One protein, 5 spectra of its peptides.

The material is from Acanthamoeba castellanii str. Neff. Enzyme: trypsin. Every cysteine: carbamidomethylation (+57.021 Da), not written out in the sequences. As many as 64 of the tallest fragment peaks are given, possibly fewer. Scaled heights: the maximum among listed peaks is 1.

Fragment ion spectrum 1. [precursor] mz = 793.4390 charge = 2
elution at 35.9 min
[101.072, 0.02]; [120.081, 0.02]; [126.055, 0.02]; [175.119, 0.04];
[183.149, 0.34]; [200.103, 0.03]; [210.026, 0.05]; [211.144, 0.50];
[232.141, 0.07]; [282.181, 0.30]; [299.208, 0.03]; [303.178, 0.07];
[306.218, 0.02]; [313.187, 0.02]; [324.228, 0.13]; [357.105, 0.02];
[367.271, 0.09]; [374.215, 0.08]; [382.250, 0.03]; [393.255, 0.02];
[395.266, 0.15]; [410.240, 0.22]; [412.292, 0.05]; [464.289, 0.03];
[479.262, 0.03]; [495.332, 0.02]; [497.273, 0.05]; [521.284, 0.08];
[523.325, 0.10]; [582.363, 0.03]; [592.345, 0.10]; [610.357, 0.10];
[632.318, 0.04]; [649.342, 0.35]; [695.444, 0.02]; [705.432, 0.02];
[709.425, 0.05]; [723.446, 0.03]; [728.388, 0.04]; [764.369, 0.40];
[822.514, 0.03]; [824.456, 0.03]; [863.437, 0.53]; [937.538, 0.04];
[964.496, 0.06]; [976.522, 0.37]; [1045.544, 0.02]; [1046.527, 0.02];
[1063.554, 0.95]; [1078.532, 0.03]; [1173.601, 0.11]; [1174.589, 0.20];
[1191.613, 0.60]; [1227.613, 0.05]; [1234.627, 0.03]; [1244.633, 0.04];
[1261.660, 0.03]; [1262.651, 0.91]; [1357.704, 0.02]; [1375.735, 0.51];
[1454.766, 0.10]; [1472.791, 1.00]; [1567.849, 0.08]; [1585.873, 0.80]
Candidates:
1. IPLAQSLVDQFAAGR	very strong, 99%
Interpreted peaks: {"175.12": "y1", "232.14": "y2", "303.18": "y3", "374.22": "y4", "521.28": "y5", "649.34": "y6", "764.37": "y7", "863.44": "y8", "976.52": "y9", "1063.55": "y10", "1191.61": "y11", "1262.65": "y12", "1375.74": "y13", "1472.79": "y14", "211.14": "b2", "324.23": "b3", "395.27": "b4", "523.33": "b5", "610.36": "b6", "723.45": "b7", "822.51": "b8", "937.54": "b9", "632.32": "y6-NH3", "1045.54": "y10-H2O", "1046.53": "y10-NH3", "1173.60": "y11-H2O", "1174.59": "y11-NH3", "1244.63": "y12-H2O", "1454.77": "y14-H2O", "728.39": "y14-NH3++", "306.22": "b3-H2O", "592.35": "b6-H2O", "705.43": "b7-H2O", "183.15": "a2", "367.27": "a4", "495.33": "a5", "582.36": "a6", "695.44": "a7", "1585.87": "parent", "200.10": "AQ internal", "282.18": "PLA internal", "313.19": "LAQ internal", "410.24": "PLAQ internal", "497.27": "PLAQS internal", "101.07": "Imm-Q", "120.08": "Imm-F"}

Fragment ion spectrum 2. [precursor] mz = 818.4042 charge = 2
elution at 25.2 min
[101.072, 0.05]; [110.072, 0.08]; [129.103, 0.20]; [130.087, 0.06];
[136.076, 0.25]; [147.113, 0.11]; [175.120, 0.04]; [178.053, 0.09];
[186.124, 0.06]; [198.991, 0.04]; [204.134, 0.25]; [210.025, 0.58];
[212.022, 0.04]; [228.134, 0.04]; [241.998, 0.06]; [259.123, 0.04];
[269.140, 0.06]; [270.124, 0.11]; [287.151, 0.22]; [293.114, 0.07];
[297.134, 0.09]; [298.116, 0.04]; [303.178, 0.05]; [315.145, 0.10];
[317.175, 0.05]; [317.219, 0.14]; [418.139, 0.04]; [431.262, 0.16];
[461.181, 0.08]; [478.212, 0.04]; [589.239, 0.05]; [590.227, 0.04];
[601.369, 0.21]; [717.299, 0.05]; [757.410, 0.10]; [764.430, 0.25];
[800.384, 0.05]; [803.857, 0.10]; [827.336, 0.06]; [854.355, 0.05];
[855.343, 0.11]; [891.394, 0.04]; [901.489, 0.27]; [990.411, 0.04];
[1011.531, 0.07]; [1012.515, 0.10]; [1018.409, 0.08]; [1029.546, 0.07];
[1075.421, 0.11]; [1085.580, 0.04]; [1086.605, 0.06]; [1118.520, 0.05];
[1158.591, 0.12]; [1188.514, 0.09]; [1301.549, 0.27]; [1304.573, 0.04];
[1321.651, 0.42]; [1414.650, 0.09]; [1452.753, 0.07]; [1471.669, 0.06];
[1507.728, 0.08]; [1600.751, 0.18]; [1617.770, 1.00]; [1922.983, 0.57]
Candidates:
1. QWYEQHYGINLGK	strong, 90%
Interpreted peaks: {"147.11": "y1", "204.13": "y2", "317.22": "y3", "431.26": "y4", "601.37": "y6", "764.43": "y7", "901.49": "y8", "1029.55": "y9", "1158.59": "y10", "1321.65": "y11", "1507.73": "y12", "315.15": "b2", "478.21": "b3", "129.10": "y1-H2O", "130.09": "y1-NH3", "186.12": "y2-H2O", "1012.52": "y9-NH3", "297.13": "b2-H2O", "298.12": "b2-NH3", "461.18": "b3-NH3", "589.24": "b4-H2O", "590.23": "b4-NH3", "717.30": "b5-H2O", "854.36": "b6-H2O", "855.34": "b6-NH3", "1018.41": "b7-NH3", "1075.42": "b8-NH3", "1188.51": "b9-NH3", "1414.65": "b11-H2O", "1471.67": "b12-H2O", "101.07": "a1", "287.15": "a2", "228.13": "IN internal", "293.11": "YE internal", "110.07": "Imm-H", "136.08": "Imm-Y"}

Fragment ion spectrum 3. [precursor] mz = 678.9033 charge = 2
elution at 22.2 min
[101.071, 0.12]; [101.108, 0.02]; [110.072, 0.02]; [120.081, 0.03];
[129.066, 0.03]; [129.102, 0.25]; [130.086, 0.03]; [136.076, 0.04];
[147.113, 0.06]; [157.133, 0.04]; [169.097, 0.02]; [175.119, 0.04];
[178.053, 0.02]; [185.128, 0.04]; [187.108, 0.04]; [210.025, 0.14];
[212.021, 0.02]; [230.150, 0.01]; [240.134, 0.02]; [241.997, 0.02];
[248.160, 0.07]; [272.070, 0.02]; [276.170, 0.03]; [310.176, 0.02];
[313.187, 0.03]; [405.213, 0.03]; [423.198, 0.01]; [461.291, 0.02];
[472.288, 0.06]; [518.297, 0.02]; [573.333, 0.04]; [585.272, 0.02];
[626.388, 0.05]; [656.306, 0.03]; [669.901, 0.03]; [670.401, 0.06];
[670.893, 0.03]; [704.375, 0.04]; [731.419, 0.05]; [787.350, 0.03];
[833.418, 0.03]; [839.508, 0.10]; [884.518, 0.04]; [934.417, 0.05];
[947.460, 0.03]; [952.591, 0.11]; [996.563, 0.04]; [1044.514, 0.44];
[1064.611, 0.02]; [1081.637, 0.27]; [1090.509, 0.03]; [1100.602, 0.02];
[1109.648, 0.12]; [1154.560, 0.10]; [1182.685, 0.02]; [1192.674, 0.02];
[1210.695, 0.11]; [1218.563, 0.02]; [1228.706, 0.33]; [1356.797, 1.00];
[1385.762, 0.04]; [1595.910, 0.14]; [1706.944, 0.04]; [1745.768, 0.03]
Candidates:
1. KFELGRPPALTK	very strong, 99%
Interpreted peaks: {"147.11": "y1", "248.16": "y2", "626.39": "y6", "839.51": "y8", "952.59": "y9", "1081.64": "y10", "1228.71": "y11", "276.17": "b2", "405.21": "b3", "518.30": "b4", "731.42": "b6", "996.56": "b9", "1109.65": "b10", "1210.70": "b11", "129.10": "y1-H2O", "130.09": "y1-NH3", "230.15": "y2-H2O", "1064.61": "y10-NH3", "1192.67": "b11-H2O", "101.11": "a1", "669.90": "parent-H2O++", "1356.80": "parent", "120.08": "Imm-F"}
Likely also present: ECPAAQCGAGVFMASHADR (3+, m/z 678.96): y1 175.12, y5 585.27, y6 656.31, y7 787.35, y8 934.42, y10 1090.51, y12 1218.56

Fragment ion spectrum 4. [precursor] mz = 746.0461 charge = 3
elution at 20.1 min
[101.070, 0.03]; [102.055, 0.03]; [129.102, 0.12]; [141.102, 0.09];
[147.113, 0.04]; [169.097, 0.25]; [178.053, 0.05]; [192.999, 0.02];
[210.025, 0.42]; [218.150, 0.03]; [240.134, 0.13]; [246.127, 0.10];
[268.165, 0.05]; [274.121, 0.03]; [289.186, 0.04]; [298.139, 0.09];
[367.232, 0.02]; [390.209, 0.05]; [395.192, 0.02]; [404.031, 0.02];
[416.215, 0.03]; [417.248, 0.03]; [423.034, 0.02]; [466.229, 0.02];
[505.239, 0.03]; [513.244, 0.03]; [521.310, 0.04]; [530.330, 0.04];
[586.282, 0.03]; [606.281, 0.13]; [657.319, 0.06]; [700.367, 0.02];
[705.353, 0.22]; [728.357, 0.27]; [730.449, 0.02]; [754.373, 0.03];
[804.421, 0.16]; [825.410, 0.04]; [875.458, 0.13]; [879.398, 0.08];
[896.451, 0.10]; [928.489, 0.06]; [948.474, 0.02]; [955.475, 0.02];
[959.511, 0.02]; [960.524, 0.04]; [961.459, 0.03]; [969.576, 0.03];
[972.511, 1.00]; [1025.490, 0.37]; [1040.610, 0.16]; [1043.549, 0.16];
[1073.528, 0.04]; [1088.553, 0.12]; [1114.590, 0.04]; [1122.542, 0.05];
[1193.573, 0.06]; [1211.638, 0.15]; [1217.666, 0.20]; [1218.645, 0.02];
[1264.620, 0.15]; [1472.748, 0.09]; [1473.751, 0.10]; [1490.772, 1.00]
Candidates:
1. KEGEAAAAPAEPAAPAVVTDNTR	very strong, 99%
Interpreted peaks: {"390.21": "y3", "505.24": "y4", "606.28": "y5", "705.35": "y6", "804.42": "y7", "875.46": "y8", "972.51": "y9", "1043.55": "y10", "1114.59": "y11", "1211.64": "y12", "586.28": "b6", "657.32": "b7", "728.36": "b8", "825.41": "b9", "896.45": "b10", "1025.49": "b11", "513.24": "b11++", "1122.54": "b12", "1193.57": "b13", "1264.62": "b14", "1490.77": "y15-H2O", "240.13": "b2-H2O", "298.14": "b3-NH3", "700.37": "a8", "141.10": "AP-CO internal", "169.10": "AP internal", "268.17": "PAV internal", "367.23": "PAVV internal", "395.19": "PAEP internal", "466.23": "PAEPA internal", "102.06": "Imm-E"}

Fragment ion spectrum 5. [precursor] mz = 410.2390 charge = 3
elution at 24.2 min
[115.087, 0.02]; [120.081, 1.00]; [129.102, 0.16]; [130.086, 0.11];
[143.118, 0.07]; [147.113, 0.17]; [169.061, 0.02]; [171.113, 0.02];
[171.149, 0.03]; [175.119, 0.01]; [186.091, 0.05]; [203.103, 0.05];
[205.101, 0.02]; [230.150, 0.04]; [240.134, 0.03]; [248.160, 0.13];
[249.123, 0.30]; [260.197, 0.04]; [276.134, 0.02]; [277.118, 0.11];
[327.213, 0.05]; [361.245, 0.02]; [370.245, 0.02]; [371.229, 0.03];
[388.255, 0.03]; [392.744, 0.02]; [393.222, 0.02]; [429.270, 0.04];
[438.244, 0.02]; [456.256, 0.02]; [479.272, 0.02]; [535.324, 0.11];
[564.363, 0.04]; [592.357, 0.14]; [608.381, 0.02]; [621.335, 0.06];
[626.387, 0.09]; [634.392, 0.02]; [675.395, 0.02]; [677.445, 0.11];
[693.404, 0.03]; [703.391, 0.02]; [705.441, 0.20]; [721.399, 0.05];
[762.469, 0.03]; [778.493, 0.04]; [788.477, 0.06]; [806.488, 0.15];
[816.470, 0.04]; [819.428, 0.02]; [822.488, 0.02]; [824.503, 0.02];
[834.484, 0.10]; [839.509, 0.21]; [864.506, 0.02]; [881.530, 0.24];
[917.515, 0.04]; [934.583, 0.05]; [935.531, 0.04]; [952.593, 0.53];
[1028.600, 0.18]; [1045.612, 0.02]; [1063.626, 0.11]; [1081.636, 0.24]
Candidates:
1. FELGRPPALTK	very strong, 99%
Interpreted peaks: {"147.11": "y1", "248.16": "y2", "361.25": "y3", "626.39": "y6", "839.51": "y8", "952.59": "y9", "1081.64": "y10", "277.12": "b2", "129.10": "y1-H2O", "130.09": "y1-NH3", "230.15": "y2-H2O", "608.38": "y6-H2O", "822.49": "y8-NH3", "934.58": "y9-H2O", "1063.63": "y10-H2O", "249.12": "a2", "143.12": "LG-CO internal", "171.11": "LG internal", "327.21": "LGR internal", "456.26": "ELGR internal", "120.08": "Imm-F"}

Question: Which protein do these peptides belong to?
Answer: 40S ribosomal protein S8 (ACA1_288920, L8HJ08).

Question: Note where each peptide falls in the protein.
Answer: KFELGRPPALTK (26-37), FELGRPPALTK (27-37), QWYEQHYGINLGK (111-123), KEGEAAAAPAEPAAPAVVTDNTR (162-184), IPLAQSLVDQFAAGR (195-209).

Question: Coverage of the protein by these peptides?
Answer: Sequence coverage: 63/250 residues, 25%.